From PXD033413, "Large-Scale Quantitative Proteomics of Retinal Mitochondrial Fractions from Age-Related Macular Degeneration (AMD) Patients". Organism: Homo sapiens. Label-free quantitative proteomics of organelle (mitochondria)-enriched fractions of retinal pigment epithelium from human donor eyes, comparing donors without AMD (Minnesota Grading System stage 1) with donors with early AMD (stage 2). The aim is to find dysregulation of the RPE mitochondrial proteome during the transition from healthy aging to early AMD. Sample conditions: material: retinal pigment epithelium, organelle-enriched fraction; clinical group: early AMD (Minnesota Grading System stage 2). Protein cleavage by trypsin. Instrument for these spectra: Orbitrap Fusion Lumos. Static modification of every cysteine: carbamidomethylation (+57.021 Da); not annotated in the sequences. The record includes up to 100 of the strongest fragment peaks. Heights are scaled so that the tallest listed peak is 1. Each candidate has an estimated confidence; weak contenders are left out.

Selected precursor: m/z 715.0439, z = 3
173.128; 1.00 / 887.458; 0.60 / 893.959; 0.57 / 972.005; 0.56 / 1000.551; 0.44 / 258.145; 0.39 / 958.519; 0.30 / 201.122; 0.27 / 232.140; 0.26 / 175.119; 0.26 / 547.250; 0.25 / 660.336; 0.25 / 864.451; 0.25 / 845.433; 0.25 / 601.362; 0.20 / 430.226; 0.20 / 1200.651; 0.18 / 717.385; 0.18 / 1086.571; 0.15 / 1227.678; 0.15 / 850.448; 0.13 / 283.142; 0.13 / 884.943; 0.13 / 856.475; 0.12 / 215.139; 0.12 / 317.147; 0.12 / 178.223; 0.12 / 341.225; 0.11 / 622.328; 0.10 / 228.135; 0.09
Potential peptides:
1. SLGVSEELQNKLEDVVIDR - confident, 99%
Error: -3.2 ppm
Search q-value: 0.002
From protein: Tyrosine-protein kinase Mer (MERTK, Q12866)
Neutral mass: 2142.110 Da
Residues whose order the peaks leave open: S1-L2, E6-Q9, N10-K11, E13-D14, V15-D18
Explained peaks:
  175.119 y1
  601.362 y5
  845.433 y7
  958.519 y8
  1200.651 y10
  850.448 y14++
  893.959 y15++
  972.005 y17++
  201.122 b2
  258.145 b3
  884.943 y15-H2O++
  173.128 a2